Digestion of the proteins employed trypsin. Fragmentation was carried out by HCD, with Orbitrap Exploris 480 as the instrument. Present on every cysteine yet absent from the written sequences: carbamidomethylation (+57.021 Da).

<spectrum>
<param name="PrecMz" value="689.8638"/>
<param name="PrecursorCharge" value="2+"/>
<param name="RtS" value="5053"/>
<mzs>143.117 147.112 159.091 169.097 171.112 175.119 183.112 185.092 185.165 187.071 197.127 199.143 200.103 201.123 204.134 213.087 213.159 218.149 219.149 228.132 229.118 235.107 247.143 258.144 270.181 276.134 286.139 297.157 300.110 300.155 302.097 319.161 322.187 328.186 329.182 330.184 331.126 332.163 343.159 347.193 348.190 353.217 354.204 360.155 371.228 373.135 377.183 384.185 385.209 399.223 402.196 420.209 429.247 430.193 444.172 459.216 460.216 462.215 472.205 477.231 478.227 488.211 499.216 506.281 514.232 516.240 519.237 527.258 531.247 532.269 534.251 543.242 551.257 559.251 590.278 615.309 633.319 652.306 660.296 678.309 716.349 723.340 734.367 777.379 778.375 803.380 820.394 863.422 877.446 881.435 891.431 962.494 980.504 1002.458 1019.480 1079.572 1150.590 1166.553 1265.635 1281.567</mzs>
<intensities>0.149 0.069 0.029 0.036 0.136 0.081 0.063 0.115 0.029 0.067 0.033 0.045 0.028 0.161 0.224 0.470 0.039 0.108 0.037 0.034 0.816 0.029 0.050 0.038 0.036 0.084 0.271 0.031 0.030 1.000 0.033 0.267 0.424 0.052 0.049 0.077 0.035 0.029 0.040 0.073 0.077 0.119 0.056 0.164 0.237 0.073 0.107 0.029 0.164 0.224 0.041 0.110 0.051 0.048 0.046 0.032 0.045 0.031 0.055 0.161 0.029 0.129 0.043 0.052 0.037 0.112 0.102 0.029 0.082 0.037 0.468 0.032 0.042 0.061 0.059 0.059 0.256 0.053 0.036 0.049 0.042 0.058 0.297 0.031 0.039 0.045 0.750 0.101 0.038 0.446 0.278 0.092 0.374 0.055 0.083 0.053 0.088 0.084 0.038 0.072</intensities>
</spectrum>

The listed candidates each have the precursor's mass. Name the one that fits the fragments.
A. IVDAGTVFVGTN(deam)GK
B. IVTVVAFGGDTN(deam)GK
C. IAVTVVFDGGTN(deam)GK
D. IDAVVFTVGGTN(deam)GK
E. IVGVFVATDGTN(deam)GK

Result: D, IDAVVFTVGGTN(deam)GK.

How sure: 0.99
Peaks accounted for: AV-CO internal 143.117 | y1 147.112 | AV internal 171.112 | DA internal 187.071 | VV internal 199.143 | a2 201.123 | y2 204.134 | VF-CO internal 219.149 | b2 229.118 | VF internal 247.143 | TVG internal 258.144 | AVV internal 270.181 | DAV internal 286.139 | b3 300.155 | y3 319.161 | GGTN(deam) internal 331.126 | VFT internal 348.190 | a4 371.228 | DAVV internal 385.209 | b4 399.223 | y4-H2O 402.196 | y4 420.209 | y5-H2O 459.216 | y5 477.231 | y6-H2O 516.240 | y6 534.251 | y7-H2O 615.309 | y7 633.319 | y8-H2O 716.349 | y8 734.367 | y9-H2O 863.422 | y9 881.435 | y10-H2O 962.494 | y10 980.504 | y11 1079.572 | y13 1265.635